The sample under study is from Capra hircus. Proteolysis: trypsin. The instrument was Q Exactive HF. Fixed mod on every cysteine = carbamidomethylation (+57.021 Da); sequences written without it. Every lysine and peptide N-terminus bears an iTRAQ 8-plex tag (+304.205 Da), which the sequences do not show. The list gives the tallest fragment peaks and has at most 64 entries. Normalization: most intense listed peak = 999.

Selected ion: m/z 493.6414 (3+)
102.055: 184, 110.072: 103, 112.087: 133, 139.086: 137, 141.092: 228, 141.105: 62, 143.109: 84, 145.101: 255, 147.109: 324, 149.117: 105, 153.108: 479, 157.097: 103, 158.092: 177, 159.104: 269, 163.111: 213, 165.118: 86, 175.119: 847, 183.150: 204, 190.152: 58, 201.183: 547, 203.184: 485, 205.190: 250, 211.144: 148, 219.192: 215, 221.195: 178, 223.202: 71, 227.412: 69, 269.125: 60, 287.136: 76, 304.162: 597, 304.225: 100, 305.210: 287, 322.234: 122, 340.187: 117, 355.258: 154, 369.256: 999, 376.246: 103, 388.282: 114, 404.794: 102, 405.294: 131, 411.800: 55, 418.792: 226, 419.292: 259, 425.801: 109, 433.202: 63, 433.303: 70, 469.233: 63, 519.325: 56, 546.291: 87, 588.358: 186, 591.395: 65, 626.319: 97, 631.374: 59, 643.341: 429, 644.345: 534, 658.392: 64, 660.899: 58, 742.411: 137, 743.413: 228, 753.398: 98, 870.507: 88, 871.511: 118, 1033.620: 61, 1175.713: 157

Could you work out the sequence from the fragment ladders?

Precursor neutral mass is 1477.902 Da (m/z 493.6414, charge state 3+).

From a start of water plus a proton (19.018), the y ions read from the C-terminal end:
y1 175.119: +156.101 = R
y2 304.162: +129.043 = E
y3 433.202: +129.040 = E
y4 546.291: +113.089 = L/I
y5 643.341: +97.050 = P
y6 742.411: +99.070 = V
How far from the last y ion to MH+? 736.50 = K(+304.21) with the terminal +304.21

KVPLEER, calculated mass 1477.908 Da, is the peptide that was matched. The mass differences alone cannot distinguish L from I.

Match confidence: 0.99
Ion assignments:
175.119: y1
304.162: y2
433.202: y3
546.291: y4
643.341: y5
742.411: y6
369.256: b1(2+)
418.792: b2(2+)
158.092: y1-NH3
287.136: y2-NH3
626.319: y5-NH3
340.187: internal-PLE
469.233: internal-PLEE
102.055: imm E
112.087: imm R-NH3